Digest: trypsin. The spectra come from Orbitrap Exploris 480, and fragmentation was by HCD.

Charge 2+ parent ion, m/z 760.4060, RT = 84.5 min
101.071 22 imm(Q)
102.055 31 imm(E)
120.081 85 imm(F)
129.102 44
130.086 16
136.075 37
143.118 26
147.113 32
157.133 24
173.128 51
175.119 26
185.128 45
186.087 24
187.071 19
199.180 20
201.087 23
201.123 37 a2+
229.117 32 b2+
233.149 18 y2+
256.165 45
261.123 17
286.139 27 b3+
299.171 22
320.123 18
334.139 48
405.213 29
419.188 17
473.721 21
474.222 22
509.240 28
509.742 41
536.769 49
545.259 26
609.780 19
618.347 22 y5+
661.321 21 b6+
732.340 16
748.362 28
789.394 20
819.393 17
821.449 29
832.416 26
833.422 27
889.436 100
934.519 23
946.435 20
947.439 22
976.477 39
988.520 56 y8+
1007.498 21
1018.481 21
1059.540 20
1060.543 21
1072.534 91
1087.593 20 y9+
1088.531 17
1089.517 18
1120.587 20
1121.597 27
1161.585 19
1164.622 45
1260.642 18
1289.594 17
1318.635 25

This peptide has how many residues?
Residue count: 13.

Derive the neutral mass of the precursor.
The m/z less the proton mass (1.00728), all multiplied by 2, is 1518.797 Da.

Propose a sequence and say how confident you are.
#1 IDGFVEQLKQETL (confident)
Likely interfering peptide: NNFRDAVEAAEAVGATQDELR [z=3] - 175.119 = y1+, 832.416 = y7+, 889.436 = y8+, 946.435 = b8+, 1059.540 = y10+